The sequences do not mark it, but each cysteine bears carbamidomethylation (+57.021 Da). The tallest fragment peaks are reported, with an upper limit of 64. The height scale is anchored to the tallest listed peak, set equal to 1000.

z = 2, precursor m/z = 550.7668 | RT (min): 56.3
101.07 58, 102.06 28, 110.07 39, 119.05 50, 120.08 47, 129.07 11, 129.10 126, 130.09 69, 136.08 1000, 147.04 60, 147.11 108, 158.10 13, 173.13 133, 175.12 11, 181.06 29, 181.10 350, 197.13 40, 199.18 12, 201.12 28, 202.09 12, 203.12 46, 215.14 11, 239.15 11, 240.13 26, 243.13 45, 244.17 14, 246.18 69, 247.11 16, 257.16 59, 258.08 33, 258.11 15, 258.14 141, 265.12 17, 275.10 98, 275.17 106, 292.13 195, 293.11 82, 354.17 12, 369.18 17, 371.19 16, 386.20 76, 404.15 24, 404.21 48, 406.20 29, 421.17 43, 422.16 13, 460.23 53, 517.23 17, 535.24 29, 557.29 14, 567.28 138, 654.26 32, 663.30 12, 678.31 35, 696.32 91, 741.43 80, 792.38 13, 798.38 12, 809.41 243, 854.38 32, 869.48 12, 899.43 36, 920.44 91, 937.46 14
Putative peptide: YQLEYEQK
Est. probability: 99%
Formula: C50H73N11O17; Theoretical neutral mass: 1099.5186 Da; Precursor error: +0.4 ppm; Explained intensity: 67%; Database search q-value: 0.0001
Fragment assignments: 147.11 is y1, 275.17 is y2, 404.21 is y3, 567.28 is y4, 696.32 is y5, 809.41 is y6, 937.46 is y7, 292.13 is b2, 129.10 is y1-H2O, 130.09 is y1-NH3, 257.16 is y2-H2O, 258.14 is y2-NH3, 386.20 is y3-H2O, 678.31 is y5-H2O, 792.38 is y6-NH3, 920.44 is y7-NH3, 460.23 is y7-H2O^2, 275.10 is b2-NH3, 517.23 is b4-NH3, 215.14 is internal-LE-CO, 243.13 is internal-LE, 371.19 is internal-QLE, 406.20 is internal-LEY, 421.17 is internal-YEQ, 422.16 is internal-EYE, 535.24 is internal-LEYE, 101.07 is Imm-Q, 102.06 is Imm-E, 136.08 is Imm-Y

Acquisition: Enzyme: trypsin. Instrument: Q Exactive.